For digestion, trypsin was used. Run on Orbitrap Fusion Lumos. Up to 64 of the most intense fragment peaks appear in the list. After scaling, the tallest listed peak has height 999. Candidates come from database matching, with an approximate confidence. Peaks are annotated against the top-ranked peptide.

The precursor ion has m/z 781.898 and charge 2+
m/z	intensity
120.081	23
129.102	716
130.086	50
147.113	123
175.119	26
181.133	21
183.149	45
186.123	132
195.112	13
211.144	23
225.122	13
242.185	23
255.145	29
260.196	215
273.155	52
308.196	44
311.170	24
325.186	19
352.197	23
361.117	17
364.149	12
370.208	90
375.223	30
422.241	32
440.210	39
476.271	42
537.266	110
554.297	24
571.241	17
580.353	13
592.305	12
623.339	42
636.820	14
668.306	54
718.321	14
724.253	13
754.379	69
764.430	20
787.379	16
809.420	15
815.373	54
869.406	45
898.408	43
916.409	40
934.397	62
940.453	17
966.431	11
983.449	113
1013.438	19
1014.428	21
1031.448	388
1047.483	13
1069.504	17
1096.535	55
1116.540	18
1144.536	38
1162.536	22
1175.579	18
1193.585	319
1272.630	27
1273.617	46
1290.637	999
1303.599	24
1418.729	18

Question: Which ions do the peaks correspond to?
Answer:
* 147.113 = y1
* 260.196 = y2
* 375.223 = y3
* 476.271 = y4
* 623.339 = y5
* 754.379 = y6
* 869.406 = y7
* 983.449 = y8
* 1096.535 = y9
* 1193.585 = y10
* 1290.637 = y11
* 1418.729 = y12
* 273.155 = b3
* 370.208 = b4
* 809.420 = b8
* 940.453 = b9
* 1303.599 = b12
* 129.102 = y1-H2O
* 130.086 = y1-NH3
* 242.185 = y2-H2O
* 966.431 = y8-NH3
* 1175.579 = y10-H2O
* 1272.630 = y11-H2O
* 1273.617 = y11-NH3
* 636.820 = y11-H2O++
* 255.145 = b3-H2O
* 352.197 = b4-H2O
* 1069.504 = b10-H2O
* 183.149 = int(PI-CO)
* 186.123 = int(GK)
* 195.112 = int(PP)
* 211.144 = int(PI)
* 308.196 = int(PPI)
* 325.186 = int(PIN)
* 361.117 = int(NDM)
* 364.149 = int(FTD)
* 422.241 = int(PPIN)
* 440.210 = int(PIND)
* 537.266 = int(PPIND)
* 668.306 = int(PPINDM)
* 718.321 = int(PINDMF)
* 120.081 = imm. F

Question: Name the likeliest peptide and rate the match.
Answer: SGKPPINDMFTDLK
How sure: 0.99

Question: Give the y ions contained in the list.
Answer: y1, y2, y3, y4, y5, y6, y7, y8, y9, y10, y11 and y12.